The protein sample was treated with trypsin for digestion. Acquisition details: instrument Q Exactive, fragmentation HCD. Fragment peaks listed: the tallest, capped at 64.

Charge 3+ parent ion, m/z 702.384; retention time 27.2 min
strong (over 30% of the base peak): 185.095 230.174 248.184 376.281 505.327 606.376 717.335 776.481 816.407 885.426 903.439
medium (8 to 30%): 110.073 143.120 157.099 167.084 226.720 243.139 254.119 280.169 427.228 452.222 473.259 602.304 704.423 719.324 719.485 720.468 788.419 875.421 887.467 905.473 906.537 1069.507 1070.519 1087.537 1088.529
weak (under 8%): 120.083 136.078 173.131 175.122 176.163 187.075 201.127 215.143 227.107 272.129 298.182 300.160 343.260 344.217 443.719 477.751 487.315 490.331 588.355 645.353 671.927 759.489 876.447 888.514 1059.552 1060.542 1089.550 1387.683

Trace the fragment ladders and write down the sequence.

The neutral mass calculated from the precursor m/z 702.384 and charge 3+ is 2104.130 Da.

The y ions, taken from the C-terminus, build up from water plus a proton (19.018):
y1 376.281: +357.263 = K(+229.16)
y2 505.327: +129.046 = E
y3 606.376: +101.049 = T
y5 776.481: +170.105 = a gap that fits A + V, or G + L/I (order open)
What is left from the last y ion to MH+: 1328.66 = a gap of unknown composition

Reading from the N-terminal end, the b series starts at a proton (1.007):
b1 344.217: +343.210 = N with the terminal +229.16
b2 473.259: +129.042 = E
b3 602.304: +129.045 = E
b4 717.335: +115.031 = D
b5 816.407: +99.072 = V
b6 903.439: +87.032 = S
b8 1087.537: +184.098 = a gap that fits P + S (order open)

Given the precursor mass, the b ion at 1087.537 and the y ion at 776.481 break bonds that are 242.13 apart: a gap that fits E + L/I (order open)

What the steps support is [+229.1629]-NEEDVS[gap 184.098][gap 242.13][gap 170.105]TEK[+229.1629]; they leave the rest open.

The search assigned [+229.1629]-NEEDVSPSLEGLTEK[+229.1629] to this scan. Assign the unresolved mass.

184.098 Da is PS, whose residues add up to 184.085.
242.13 Da is LE, whose residues add up to 242.127.
170.105 Da is GL, whose residues add up to 170.106.
The peptide's calculated mass is 2104.094 Da.

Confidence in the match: confident
Ion assignments: 157.099 -> int SP-28, 167.084 -> int SP-18, 173.131 -> int SL-28, 185.095 -> int SP, 187.075 -> int EG, 201.127 -> int SL, 215.143 -> int LT, 230.174 -> intact tag, 243.139 -> int LE, 254.119 -> int SPS-18, 272.129 -> int SPS, 280.169 -> int PSL-18, 298.182 -> int PSL, 300.160 -> int LEG, 344.217 -> b1, 376.281 -> y1, 427.228 -> int PSLE, 473.259 -> b2, 487.315 -> y2-18, 505.327 -> y2, 588.355 -> y3-18, 602.304 -> b3, 606.376 -> y3, 717.335 -> b4, 776.481 -> y5, 788.419 -> a5, 816.407 -> b5, 885.426 -> b6-18, 888.514 -> y6-17, 903.439 -> b6, 1069.507 -> b8-18, 1070.519 -> b8-17, 1087.537 -> b8, 1088.529 -> b8+i, 1089.550 -> b8+2i